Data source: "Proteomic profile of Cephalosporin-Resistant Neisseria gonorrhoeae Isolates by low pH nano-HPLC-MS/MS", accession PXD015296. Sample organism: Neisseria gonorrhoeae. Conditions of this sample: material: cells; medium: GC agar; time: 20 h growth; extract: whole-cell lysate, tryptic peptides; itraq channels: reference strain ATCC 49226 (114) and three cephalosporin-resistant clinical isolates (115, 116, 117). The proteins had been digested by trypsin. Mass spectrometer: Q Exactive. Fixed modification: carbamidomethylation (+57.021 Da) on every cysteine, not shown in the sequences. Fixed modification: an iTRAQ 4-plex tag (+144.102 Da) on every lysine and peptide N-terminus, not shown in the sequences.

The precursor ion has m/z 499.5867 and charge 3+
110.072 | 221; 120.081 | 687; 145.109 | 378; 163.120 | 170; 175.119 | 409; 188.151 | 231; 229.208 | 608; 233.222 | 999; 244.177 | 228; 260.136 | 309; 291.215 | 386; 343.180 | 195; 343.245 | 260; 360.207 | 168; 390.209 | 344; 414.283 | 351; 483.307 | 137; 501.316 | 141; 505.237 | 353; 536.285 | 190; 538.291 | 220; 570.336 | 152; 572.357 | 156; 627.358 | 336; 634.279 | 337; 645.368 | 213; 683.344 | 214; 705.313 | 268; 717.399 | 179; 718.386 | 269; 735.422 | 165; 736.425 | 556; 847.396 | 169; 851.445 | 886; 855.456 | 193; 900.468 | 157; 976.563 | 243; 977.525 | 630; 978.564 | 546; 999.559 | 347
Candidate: VVASSGFAEDTNR
Reliability: 99%
Modified residues: only the fixed ones
Molecular formula: C60[13C]3H101N18[15N]O23
Calculated mass: 1495.7389 Da
Intensity explained: 35%
Cleavages seen: 10 of 12
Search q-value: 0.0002
Fragment assignments: immonium F = 120.081, tag ion = 145.109, y1 = 175.119, b1 = 244.177, b2 = 343.245, y3 = 390.209, b3 = 414.283, b4-H2O = 483.307, b4 = 501.316, y4 = 505.237, b5-H2O = 570.336, b6-H2O = 627.358, y5 = 634.279, b6 = 645.368, y6 = 705.313